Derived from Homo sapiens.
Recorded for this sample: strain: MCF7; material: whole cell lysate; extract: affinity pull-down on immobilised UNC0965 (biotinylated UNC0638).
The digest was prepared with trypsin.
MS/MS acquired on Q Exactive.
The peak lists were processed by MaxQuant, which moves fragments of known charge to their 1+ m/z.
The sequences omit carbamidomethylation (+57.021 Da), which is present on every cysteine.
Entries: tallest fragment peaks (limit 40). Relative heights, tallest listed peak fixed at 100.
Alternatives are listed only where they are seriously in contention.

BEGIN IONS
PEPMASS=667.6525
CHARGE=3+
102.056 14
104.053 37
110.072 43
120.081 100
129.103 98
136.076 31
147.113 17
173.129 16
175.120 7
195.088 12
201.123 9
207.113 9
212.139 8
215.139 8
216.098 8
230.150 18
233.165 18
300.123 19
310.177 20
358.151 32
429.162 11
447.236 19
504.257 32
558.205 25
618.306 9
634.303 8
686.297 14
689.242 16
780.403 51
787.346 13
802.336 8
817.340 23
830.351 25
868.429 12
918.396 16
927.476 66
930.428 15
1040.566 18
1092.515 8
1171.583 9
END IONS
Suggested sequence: [Carbamyl]-TKPSDEEMLFIYGHYK
Reliability: 0.80
Also possible: nothing close
Fragment annotation: {"102.056": "E immonium", "104.053": "M immonium", "110.072": "H immonium", "120.081": "F immonium", "129.103": "y1-H2O", "136.076": "Y immonium", "147.113": "y1", "195.088": "internal-GH", "310.177": "y2", "358.151": "internal-YGH", "429.162": "internal-PSDE", "447.236": "y3", "504.257": "y4", "558.205": "internal-PSDEE", "689.242": "internal-PSDEEM", "780.403": "y6", "830.351": "b7", "927.476": "y7", "1040.566": "y8", "1171.583": "y9"}